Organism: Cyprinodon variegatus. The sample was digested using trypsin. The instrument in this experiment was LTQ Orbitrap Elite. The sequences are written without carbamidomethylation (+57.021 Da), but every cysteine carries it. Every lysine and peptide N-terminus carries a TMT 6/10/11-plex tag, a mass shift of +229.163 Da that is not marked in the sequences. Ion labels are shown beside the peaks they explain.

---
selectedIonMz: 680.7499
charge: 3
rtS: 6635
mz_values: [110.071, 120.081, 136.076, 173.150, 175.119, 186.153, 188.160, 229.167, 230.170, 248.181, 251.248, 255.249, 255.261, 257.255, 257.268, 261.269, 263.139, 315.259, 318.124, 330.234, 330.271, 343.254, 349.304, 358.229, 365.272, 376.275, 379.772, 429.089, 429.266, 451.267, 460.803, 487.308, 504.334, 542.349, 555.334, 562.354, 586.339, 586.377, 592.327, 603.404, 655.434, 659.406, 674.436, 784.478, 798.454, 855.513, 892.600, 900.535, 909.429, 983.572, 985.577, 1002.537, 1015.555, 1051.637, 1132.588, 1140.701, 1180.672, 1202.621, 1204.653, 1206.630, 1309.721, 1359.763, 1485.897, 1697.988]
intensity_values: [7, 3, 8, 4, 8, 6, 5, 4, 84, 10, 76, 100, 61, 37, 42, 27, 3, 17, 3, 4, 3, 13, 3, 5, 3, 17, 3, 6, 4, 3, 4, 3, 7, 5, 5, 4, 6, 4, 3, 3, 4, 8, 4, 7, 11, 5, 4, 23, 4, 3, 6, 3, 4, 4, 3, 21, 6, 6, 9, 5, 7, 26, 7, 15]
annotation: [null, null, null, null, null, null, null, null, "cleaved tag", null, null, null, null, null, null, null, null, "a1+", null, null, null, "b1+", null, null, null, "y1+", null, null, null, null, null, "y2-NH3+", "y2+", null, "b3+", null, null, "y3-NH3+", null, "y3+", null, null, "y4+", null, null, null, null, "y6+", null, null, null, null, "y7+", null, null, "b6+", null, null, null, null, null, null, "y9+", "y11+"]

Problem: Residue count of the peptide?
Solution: The peptide is 12 residues long.

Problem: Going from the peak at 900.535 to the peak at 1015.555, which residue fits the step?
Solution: The interval measures 115.020 and matches aspartate (D), residue mass 115.027.

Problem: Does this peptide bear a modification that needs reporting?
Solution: None to report.

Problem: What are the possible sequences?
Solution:
1) LPDLKDPEAVQK (very strong, 99%)

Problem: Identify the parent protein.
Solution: Translocase of outer mitochondrial membrane 20b (A0A3Q2DPD4), residues 58 to 69.

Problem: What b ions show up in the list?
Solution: b1, b3 and b6.